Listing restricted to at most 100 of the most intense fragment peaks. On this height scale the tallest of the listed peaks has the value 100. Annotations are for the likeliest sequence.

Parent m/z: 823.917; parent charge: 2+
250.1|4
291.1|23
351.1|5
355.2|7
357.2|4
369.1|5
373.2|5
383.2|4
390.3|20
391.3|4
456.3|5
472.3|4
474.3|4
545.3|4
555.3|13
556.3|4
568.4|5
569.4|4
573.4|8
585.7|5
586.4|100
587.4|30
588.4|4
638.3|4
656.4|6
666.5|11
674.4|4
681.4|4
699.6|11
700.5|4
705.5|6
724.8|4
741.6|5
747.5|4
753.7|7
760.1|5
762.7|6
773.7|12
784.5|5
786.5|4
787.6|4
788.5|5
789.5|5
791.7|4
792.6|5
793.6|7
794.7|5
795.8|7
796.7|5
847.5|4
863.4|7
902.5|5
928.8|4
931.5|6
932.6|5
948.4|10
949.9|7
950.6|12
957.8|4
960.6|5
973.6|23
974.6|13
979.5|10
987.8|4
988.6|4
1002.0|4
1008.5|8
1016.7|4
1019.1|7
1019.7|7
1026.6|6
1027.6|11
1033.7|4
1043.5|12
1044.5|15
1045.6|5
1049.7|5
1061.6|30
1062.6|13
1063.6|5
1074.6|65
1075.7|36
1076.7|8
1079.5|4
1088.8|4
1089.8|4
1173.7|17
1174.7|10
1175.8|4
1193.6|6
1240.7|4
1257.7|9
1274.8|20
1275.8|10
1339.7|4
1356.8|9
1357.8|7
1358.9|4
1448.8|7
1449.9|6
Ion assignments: 291.1 = y3 +SGK; 390.3 = y4 +V; 586.4 = y6 +PV; 699.6 = y7 +I; 973.6 = y9 +C(cam)N; 1074.6 = y10 +T; 1173.7 = y11 +V; 1274.8 = y12 +T; 1448.8 = y13 +C(pam); 773.7 = y14++ +P; 373.2 = b3 +TPC(pam); 474.3 = b4 +T; 573.4 = b5 +V; 674.4 = b6 +T; 948.4 = b8 +C(cam)N; 1061.6 = b9 +I; 1257.7 = b11 +PV; 1356.8 = b12 +V; 472.3 = y5-NH3; 568.4 = y6-H2O; 681.4 = y7-H2O; 355.2 = b3-H2O; 456.3 = b4-H2O; 555.3 = b5-H2O; 656.4 = b6-H2O; 931.5 = b8-NH3; 1043.5 = b9-H2O; 1044.5 = b9-NH3; 1240.7 = b11-NH3; 1339.7 = b12-NH3; 545.3 = a5; 391.3 = y4 iso1; 556.3 = b5-H2O iso1; 587.4 = y6 iso1; 700.5 = y7 iso1; 974.6 = y9 iso1; 1045.6 = b9-NH3 iso1; 1062.6 = b9 iso1; 1075.7 = y10 iso1; 1174.7 = y11 iso1; 1275.8 = y12 iso1; 1357.8 = b12 iso1; 1449.9 = y13 iso1
Matches:
- TPC(pam)TVTC(cam)NIPVVSGK	90%
Modifications: propionamide on C3 and carbamidomethylation on C7
Calculated monoisotopic mass: 1645.8168 Da
Explained intensity: 66%
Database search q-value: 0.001
Observed mass: 1645.819 Da
Residues whose order the peaks leave open: C7-N8, P10-V11, S13-K15

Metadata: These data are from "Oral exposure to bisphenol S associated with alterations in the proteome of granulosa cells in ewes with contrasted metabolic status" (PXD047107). Biological source: Ovis aries. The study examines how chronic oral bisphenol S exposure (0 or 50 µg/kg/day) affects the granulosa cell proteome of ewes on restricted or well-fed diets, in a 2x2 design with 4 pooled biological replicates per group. Sample details: strain: Ile-de-France; material: granulosa cells from preovulatory follicles; fraction: gel band 1. Proteins were cut into peptides with trypsin. For these measurements the instrument was LTQ Orbitrap Velos. The fragment scans are low resolution (about ±0.5 m/z).